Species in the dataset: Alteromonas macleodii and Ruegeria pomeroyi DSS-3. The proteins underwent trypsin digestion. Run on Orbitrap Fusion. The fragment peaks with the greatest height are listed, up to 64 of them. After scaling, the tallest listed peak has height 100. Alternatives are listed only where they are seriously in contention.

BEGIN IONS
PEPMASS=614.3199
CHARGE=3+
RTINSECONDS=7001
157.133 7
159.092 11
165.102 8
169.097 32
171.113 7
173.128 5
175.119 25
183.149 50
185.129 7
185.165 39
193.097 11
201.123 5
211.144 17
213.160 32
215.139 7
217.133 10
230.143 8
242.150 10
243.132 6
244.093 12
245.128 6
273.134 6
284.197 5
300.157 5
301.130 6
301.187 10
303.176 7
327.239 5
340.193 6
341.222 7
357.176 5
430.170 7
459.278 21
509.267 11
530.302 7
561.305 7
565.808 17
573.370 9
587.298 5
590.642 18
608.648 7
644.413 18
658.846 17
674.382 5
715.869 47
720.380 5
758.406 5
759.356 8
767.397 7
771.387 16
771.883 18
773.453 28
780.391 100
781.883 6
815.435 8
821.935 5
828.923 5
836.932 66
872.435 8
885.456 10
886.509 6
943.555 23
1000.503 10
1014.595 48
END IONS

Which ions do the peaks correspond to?
LA-28 internal = 157.133; immonium W = 159.092; b2 = 169.097; y1 = 175.119; PI-28 internal = 183.149; LA internal = 185.129; PI internal = 211.144; IE-28 internal = 215.139; y3(2+) = 230.143; IQ internal = 242.150; IE internal = 243.132; EN internal = 244.093; NW-28 internal = 273.134; NW internal = 301.130; y2 = 303.176; IEN internal = 357.176; ENW internal = 430.170; y3 = 459.278; y8(2+) = 509.267; y9(2+) = 565.808; y14(3+) = 590.642; precursor-17(3+) = 608.648; y10(2+) = 658.846; y11(2+) = 715.869; y6-17 = 759.356; y12-18(2+) = 771.387; y12-17(2+) = 771.883; y12(2+) = 780.391; y13(2+) = 836.932; y7-17 = 872.435; y14(2+) = 885.456; y8-17 = 1000.503

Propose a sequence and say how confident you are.
APIENWIQLAMDRQR
Conf.: confident
Not ruled out: none found
Likely co-fragmented peptide: VLAGLEALATLR, charge 2, m/z 613.88; its peaks: b2 = 213.160; b3 = 284.197; y5 = 573.370; y7 = 773.453; y9 = 943.555; y10 = 1014.595